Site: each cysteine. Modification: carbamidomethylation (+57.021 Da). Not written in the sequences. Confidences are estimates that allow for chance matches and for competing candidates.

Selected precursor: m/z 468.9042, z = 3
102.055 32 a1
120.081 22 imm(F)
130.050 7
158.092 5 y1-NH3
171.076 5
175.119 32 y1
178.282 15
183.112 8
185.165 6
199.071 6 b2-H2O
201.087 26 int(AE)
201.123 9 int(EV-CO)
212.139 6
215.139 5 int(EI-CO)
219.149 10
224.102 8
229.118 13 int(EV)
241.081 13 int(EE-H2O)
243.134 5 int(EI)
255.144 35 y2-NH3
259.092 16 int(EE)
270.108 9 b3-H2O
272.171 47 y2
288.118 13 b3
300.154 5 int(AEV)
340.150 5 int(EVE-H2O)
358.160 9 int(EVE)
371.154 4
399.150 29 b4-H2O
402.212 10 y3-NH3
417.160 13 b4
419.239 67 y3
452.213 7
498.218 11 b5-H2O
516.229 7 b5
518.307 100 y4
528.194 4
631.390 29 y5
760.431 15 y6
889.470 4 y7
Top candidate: ESAEVEEIVFPR
Chance of being right: 99%
Close rivals: none found
Formula: C62H97N15O22
Calculated monoisotopic mass: 1403.6933 Da
Precursor error: -1.8 ppm
Matched intensity: 88%
Backbone bonds with an ion: 9 of 11
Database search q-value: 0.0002
Species: Homo sapiens
Order not fixed by the main ion series: E1-A3

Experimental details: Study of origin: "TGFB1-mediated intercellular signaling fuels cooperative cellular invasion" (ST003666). The sample comes from Homo sapiens. Recorded for this sample: material: conditioned medium; strain: follower subpopulation. Digestion protease: trypsin. Setup: Thermo Orbitrap Fusion Lumos Tribrid, HCD.